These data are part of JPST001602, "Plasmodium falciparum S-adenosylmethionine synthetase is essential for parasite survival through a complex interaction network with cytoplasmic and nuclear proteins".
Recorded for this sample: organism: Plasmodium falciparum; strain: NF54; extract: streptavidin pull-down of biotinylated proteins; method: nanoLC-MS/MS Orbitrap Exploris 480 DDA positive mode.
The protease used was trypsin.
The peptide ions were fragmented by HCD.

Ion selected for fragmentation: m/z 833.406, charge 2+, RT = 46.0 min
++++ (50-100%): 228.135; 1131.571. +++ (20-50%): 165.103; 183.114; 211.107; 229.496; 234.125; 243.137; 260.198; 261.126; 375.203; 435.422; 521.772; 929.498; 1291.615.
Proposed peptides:
1. LNFC[+57.0215]SDDFFFILK (highly likely, 90%)
Modified residues: carbamidomethylation on C4
Elemental formula: C80H112N16O21S
Backbone bonds with an ion: 5 of 12
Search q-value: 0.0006
Residues whose order the peaks leave open: L1-N2, S5-D6, D7-I11, L12-K13
Labelled peaks: 211.107 [b2-NH3]; 228.135 [b2]; 260.198 [y2]; 375.203 [b3]; 929.498 [y7]; 1131.571 [y9]; 1291.615 [y10]